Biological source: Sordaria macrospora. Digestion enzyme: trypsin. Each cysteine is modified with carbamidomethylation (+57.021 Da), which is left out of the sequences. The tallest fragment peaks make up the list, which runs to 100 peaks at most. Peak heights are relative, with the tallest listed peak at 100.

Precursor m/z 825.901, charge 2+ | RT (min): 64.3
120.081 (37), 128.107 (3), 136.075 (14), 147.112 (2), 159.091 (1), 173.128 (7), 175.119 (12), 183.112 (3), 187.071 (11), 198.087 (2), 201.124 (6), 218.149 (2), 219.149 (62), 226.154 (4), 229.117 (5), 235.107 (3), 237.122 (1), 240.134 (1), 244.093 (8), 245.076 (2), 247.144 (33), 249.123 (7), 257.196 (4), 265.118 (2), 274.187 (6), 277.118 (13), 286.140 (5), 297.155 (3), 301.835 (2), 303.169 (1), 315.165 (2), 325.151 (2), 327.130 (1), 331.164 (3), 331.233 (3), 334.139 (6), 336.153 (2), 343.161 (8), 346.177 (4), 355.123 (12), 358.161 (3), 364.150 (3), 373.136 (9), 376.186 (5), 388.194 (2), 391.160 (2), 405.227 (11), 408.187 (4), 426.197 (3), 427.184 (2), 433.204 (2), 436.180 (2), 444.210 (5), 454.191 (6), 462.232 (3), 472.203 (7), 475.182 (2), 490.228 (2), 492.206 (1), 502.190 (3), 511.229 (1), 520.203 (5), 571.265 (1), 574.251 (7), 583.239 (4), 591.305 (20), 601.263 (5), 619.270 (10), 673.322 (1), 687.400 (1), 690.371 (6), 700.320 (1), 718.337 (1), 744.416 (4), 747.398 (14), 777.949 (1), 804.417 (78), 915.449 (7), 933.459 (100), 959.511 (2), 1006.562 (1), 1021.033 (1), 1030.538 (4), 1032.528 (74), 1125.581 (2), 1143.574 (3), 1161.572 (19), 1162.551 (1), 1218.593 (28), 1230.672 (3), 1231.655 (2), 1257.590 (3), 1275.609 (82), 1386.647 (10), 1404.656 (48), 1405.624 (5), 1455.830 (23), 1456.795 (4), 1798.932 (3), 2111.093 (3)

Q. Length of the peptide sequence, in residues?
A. It has 15 residues.

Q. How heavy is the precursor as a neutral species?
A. 1649.787 Da, which is the difference m/z − 1.00728 multiplied by 2.

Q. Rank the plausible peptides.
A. VFEGGEVEGGVWMVR
Est. probability: 0.99
Alternative assignments: none in contention

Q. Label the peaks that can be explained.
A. 120.081 = imm(F), 159.091 = imm(W), 175.119 = y1, 187.071 = int EG, 201.124 = int EV-CO, 219.149 = a2, 229.117 = int EV, 244.093 = int EGG, 247.144 = b2, 249.123 = int FE-CO, 274.187 = y2, 277.118 = int FE, 286.140 = int GEV, 334.139 = int FEG, 343.161 = int GGEV, 358.161 = int EVE, 373.136 = int EGGE, 376.186 = b3, 391.160 = int FEGG, 405.227 = y3, 433.204 = b4, 462.232 = a5, 490.228 = b5, 591.305 = y4, 601.263 = b6-H2O, 619.270 = b6, 690.371 = y5, 718.337 = b7, 747.398 = y6, 804.417 = y7, 915.449 = y8-H2O, 933.459 = y8, 1032.528 = y9, 1161.572 = y10, 1218.593 = y11, 1257.590 = y12-H2O, 1275.609 = y12, 1386.647 = y13-H2O, 1404.656 = y13

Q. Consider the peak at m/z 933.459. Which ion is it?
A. The peak at m/z 933.459 is y8: the last 8 residues (EGGVWMVR), charge 1+.

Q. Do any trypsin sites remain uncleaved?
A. Count: 0.